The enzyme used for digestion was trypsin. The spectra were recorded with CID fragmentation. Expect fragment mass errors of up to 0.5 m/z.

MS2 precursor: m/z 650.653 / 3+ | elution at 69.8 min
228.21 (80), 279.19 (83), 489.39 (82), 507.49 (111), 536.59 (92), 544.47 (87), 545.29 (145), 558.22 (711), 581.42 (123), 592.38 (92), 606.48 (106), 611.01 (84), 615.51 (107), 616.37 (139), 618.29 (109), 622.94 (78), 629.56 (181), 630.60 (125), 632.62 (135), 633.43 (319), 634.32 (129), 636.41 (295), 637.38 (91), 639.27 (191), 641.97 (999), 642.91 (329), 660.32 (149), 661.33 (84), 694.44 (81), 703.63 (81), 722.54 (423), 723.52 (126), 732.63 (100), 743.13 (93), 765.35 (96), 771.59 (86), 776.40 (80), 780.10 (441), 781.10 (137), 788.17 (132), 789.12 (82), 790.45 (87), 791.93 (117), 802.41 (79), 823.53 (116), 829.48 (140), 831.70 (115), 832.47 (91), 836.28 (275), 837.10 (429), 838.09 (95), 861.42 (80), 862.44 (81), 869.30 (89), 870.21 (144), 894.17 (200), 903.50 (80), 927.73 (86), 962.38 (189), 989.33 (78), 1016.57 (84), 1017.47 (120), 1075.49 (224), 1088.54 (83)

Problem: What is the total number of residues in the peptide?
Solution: It contains 16 residues.

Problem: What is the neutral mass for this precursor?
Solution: Subtract 1.00728 from the m/z and multiply the result by 3: 1948.937 Da.

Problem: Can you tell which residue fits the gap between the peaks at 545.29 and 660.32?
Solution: The gap equals 115.03 and corresponds to aspartate (D), which has a residue mass of 115.03.

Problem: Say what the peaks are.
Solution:
558.22: y9++ or y14+++
780.10: y13++
722.54: y12++
636.41: y10++
894.17: y15++
660.32: y5
545.29: y4
1016.57: y8
661.33: y5 isotope
279.19: b2
703.63: b12++
903.50: y7

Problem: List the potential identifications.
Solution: YDIDGDRVLDKDEQIR
How sure: 90%

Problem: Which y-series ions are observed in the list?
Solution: y4, y5, y7, y8, y10, y12, y13 and y15.

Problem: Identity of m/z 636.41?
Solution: m/z 636.41, ion y10++, the last 10 residues (RVLDKDEQIR), charge 2+.

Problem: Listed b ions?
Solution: b2 and b12.